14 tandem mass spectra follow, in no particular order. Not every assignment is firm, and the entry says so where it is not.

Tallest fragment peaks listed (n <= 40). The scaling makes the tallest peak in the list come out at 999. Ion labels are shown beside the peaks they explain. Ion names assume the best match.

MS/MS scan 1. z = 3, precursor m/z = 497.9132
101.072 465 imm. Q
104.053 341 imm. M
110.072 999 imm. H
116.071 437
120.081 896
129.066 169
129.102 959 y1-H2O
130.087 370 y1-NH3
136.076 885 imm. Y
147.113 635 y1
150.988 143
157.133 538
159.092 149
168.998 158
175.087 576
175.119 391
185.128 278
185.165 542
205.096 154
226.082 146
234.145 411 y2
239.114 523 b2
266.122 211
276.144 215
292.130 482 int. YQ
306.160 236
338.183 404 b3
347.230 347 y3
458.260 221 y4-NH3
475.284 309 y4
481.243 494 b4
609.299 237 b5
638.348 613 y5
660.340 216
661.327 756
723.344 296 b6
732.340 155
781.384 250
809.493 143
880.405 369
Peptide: HTVE[Methyl]QNMYQLSK
Posterior probability: 90%
Alternative assignments: n/a
Elemental formula: C64H102N18O21S
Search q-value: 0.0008
Organism: Bacillus subtilis
Measured neutral mass: 1490.718 Da

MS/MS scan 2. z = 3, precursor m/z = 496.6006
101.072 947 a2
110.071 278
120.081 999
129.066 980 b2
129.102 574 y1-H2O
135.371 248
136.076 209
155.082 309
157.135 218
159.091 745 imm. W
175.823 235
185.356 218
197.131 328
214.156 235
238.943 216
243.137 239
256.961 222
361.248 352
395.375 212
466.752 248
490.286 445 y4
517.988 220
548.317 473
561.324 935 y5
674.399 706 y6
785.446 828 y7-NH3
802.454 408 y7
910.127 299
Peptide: GAAWNSVQIAE[Methyl]SLK
Posterior probability: 30%
Alternative assignments: n/a
Measured neutral mass: 1486.780 Da

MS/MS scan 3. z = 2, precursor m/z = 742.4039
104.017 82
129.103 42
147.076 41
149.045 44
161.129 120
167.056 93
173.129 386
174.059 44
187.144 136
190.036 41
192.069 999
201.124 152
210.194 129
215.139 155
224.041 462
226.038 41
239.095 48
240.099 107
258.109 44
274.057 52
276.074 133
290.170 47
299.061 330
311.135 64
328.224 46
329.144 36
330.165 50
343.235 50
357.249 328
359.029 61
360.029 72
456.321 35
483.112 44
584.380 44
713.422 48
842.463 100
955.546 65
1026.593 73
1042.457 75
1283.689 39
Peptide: unassigned
Measured neutral mass: 1482.793 Da

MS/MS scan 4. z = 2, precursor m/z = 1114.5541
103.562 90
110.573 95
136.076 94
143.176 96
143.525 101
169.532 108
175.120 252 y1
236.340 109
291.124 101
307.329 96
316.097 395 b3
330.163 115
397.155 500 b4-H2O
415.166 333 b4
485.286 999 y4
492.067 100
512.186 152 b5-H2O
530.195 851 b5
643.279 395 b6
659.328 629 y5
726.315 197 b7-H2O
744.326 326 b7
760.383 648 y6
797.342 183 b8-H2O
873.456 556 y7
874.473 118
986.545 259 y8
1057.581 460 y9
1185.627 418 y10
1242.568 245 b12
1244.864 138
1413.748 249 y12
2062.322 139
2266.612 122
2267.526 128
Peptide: MN[-17.0265]SVDLTADLQALLTC[+71.0371]PNVR
Posterior probability: 35%
Alternative assignments: n/a
Measured neutral mass: 2227.094 Da

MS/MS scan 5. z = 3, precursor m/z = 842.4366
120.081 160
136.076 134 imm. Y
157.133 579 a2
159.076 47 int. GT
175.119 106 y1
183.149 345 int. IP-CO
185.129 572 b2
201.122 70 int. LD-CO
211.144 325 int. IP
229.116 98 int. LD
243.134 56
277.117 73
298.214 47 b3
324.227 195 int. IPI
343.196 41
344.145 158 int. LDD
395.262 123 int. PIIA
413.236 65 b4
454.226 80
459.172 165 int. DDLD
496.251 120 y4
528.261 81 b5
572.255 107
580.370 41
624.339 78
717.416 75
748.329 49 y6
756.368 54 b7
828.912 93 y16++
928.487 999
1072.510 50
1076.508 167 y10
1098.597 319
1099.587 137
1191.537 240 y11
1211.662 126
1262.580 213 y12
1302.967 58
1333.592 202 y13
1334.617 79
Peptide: ALLDDLDIPIIAAN[Deamidated]GGTIHDTGYR
Posterior probability: 99%
Alternative assignments: n/a
Elemental formula: C111H177N29O38
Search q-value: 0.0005
Organism: Bacillus subtilis
Measured neutral mass: 2524.288 Da

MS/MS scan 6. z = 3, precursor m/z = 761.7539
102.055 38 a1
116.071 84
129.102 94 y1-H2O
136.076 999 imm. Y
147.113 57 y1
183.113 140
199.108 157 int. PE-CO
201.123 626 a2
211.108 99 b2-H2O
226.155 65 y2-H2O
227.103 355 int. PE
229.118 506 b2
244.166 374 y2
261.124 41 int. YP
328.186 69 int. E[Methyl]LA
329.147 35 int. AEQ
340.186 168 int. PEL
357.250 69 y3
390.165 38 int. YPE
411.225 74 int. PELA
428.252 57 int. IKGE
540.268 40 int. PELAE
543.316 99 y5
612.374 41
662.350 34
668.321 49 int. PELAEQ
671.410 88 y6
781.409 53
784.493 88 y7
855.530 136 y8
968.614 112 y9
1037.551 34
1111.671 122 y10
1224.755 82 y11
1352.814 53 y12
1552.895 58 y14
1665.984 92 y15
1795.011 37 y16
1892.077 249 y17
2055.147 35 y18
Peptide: EVYPELAEQLE[Methyl]LAIKGELPK
Posterior probability: 90%
Alternative assignments: n/a
Elemental formula: C105H171N23O33
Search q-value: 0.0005
Organism: Bacillus subtilis
Measured neutral mass: 2282.240 Da

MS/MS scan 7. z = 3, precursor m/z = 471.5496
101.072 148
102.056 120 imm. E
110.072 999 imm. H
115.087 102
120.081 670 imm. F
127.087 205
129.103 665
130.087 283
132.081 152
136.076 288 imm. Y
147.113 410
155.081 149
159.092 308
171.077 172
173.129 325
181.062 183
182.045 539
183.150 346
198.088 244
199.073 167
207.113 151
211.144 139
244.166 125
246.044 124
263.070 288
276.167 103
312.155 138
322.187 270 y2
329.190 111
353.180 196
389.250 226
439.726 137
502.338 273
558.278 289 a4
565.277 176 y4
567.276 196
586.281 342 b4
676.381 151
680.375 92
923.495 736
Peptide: HRYEFN[Deamidated]NEFR
Posterior probability: 25%
Alternative assignments: n/a
Measured neutral mass: 1411.627 Da

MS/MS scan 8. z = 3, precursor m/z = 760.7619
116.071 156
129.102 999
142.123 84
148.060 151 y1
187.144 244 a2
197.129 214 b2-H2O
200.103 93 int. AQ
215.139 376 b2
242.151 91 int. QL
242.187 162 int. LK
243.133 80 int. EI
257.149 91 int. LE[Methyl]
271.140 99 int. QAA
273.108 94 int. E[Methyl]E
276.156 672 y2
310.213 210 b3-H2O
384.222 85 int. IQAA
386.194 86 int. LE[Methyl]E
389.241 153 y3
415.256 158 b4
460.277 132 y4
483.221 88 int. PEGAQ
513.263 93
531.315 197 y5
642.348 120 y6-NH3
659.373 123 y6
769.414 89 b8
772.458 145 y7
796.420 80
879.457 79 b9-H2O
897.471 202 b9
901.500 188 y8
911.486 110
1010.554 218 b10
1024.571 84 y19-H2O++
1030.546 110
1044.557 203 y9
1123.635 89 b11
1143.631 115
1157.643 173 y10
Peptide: ITLSPEGAQLLLE[Methyl]EIQAALKE
Posterior probability: 85%
Alternative assignments: n/a
Elemental formula: C102H174N24O34
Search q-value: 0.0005
Organism: Bacillus subtilis
Measured neutral mass: 2279.264 Da

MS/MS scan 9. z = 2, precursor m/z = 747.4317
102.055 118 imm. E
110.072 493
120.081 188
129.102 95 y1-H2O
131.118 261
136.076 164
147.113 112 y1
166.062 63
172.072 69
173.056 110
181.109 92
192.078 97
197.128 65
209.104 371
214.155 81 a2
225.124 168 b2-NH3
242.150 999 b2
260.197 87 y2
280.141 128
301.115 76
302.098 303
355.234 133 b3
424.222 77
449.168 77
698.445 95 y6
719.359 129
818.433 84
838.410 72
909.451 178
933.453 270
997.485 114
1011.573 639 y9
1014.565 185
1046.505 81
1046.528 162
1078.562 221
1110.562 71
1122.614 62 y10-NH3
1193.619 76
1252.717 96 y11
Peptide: LQIQPESPVVE[Methyl]LK
Posterior probability: 80%
Alternative assignments: n/a
Measured neutral mass: 1492.849 Da

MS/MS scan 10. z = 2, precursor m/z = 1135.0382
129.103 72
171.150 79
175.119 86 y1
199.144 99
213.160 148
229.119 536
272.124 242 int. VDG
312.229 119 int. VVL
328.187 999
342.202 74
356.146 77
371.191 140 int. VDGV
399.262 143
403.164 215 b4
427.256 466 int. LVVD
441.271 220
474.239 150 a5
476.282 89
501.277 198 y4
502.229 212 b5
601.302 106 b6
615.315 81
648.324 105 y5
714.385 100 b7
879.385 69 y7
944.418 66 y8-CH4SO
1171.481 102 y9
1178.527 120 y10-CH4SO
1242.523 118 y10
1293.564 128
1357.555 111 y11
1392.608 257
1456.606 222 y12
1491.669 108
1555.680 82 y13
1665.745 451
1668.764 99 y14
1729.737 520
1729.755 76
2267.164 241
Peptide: MVDGVVLVVDAYEGC[+71.0371]M[+15.9949]PQTR
Posterior probability: 90%
Alternative assignments: n/a
Organism: Bacillus subtilis
Measured neutral mass: 2268.062 Da

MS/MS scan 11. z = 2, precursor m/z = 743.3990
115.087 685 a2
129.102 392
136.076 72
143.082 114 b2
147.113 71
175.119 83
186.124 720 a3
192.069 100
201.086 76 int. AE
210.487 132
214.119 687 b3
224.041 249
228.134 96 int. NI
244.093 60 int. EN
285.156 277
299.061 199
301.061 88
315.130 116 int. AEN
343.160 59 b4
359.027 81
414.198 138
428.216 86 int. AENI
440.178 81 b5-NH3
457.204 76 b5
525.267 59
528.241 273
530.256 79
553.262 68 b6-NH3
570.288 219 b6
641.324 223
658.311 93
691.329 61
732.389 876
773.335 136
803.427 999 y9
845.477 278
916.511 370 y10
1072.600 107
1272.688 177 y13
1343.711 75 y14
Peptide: AAAENIIPTSTGAAKA
Posterior probability: 90%
Alternative assignments: n/a
Elemental formula: C63H108N18O23
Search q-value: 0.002
Organism: Bacillus subtilis
Measured neutral mass: 1484.783 Da
Cleavage: one end was not made by the enzyme

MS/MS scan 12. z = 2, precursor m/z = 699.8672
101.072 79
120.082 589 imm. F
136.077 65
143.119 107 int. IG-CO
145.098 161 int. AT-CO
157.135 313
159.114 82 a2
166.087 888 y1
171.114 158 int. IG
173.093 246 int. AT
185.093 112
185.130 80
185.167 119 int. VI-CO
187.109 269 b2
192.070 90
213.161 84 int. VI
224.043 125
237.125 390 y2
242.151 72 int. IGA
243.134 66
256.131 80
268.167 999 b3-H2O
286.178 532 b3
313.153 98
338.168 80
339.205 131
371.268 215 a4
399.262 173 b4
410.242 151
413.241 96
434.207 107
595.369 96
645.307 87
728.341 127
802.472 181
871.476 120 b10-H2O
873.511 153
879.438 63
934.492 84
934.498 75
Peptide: VSVIGAGFTGATTAF
Posterior probability: 90%
Alternative assignments: n/a
Elemental formula: C64H99N15O20
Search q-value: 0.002
Organism: Bacillus subtilis
Measured neutral mass: 1397.720 Da
Cleavage: one end was not made by the enzyme

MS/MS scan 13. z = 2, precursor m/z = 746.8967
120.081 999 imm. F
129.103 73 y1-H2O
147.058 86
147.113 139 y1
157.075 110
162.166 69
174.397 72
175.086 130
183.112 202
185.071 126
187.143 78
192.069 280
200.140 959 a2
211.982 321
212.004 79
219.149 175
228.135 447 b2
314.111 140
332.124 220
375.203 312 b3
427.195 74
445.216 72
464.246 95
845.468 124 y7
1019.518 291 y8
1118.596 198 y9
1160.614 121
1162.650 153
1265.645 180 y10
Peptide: NLFVC[+71.0371]NSQE[+14.0157]ILK
Posterior probability: 35%
Alternative assignments: n/a
Measured neutral mass: 1491.779 Da

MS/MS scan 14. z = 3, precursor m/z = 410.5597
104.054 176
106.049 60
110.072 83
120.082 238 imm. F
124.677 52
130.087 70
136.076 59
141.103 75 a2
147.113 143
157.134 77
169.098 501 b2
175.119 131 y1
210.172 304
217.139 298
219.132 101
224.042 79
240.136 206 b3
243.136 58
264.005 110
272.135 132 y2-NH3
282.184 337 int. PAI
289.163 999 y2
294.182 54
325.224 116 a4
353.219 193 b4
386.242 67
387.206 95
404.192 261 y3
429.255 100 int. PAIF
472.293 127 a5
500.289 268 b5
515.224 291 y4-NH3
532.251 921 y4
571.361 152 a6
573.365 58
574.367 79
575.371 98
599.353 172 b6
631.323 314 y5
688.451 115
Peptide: APAIFVVQN[Deamidated]NR
Posterior probability: 98%
Alternative assignments: n/a
Elemental formula: C55H88N16O16
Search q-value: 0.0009
Organism: Bacillus subtilis
Measured neutral mass: 1228.657 Da

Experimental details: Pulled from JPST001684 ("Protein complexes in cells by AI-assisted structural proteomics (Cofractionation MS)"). The sample was taken from Bacillus subtilis subsp. subtilis str. 168. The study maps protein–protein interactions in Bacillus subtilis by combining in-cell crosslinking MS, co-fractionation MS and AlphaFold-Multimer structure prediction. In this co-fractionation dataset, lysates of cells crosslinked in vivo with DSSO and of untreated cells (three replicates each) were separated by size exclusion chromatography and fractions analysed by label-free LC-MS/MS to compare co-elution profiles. The proteins were cleaved with trypsin. The instrument in this experiment was Q Exactive.